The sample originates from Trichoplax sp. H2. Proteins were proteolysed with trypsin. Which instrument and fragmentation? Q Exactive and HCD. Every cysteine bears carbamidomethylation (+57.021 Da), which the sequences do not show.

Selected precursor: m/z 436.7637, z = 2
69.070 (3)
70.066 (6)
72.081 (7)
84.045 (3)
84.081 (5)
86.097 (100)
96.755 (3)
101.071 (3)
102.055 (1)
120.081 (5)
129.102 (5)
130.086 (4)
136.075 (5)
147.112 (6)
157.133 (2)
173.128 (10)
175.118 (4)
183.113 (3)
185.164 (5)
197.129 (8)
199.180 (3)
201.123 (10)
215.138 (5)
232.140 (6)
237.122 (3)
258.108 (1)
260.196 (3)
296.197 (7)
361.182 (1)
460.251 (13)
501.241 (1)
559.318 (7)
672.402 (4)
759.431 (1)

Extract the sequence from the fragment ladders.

The precursor is at m/z 436.7637, its charge is 2+, and its neutral mass is 871.513 Da.

From the C-terminus, the y series, with water plus one proton (19.018) as its origin:
y1 175.118: +156.100 = R
y2 232.140: +57.022 = G
y3 361.182: +129.042 = E
y4 460.251: +99.069 = V
y5 559.318: +99.067 = V
y6 672.402: +113.084 = L/I
y7 759.431: +87.029 = S
Gap from the last y ion to MH+: 113.09 = L/I

So the match is ISLVVEGR, and its mass works out to 871.513 Da. The mass differences alone cannot distinguish L from I.

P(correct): 0.99
Ion assignments: 175.118 is y1, 232.140 is y2, 361.182 is y3, 460.251 is y4, 559.318 is y5, 672.402 is y6, 759.431 is y7, 201.123 is b2, 183.113 is b2-H2O, 296.197 is b3-H2O, 173.128 is a2, 72.081 is immonium V, 84.045 is immonium E-H2O, 86.097 is immonium L/I, 102.055 is immonium E